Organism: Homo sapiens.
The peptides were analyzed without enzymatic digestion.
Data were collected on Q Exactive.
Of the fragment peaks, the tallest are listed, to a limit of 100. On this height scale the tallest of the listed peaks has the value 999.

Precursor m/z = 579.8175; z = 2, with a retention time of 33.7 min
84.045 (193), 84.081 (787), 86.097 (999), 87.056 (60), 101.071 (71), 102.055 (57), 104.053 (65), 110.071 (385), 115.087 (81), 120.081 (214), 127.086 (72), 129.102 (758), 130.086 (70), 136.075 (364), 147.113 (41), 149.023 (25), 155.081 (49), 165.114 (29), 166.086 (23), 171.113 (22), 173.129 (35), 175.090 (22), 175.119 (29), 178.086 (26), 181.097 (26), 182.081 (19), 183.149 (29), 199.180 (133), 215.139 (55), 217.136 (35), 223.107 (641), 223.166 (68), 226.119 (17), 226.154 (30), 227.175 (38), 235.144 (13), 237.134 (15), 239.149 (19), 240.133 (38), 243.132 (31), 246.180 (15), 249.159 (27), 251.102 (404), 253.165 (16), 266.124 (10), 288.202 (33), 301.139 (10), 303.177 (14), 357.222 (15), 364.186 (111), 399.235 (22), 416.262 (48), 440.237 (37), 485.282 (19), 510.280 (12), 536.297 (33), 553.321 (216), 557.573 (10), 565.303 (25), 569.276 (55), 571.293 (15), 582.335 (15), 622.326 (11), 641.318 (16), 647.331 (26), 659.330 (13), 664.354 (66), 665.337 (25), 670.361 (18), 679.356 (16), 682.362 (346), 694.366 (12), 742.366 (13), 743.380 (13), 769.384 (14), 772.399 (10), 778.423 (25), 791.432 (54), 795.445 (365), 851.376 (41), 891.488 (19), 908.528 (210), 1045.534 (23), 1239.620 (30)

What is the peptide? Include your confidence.
SYLIEHQRI (99%)

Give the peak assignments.
imm(E-H2O) = 84.045, imm(L/I) = 86.097, imm(Q) = 101.071, imm(E) = 102.055, imm(H) = 110.071, imm(Y) = 136.075, int. LI-CO = 199.180, int. IE-CO = 215.139, a(2) = 223.107, int. LI = 227.175, int. IE = 243.132, b(2) = 251.102, int. HQ = 266.124, y(2) = 288.202, b(3) = 364.186, y(3)-NH3 = 399.235, y(3) = 416.262, y(8)++ = 536.297, y(4) = 553.321, y(5)-H2O = 664.354, y(5)-NH3 = 665.337, y(5) = 682.362, b(6) = 743.380, y(6)-NH3 = 778.423, y(6) = 795.445, y(7) = 908.528

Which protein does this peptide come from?
Zinc finger protein 7 (ZNF7, P17097), residues 594 to 602; the same sequence is also encoded elsewhere (other genes: 1).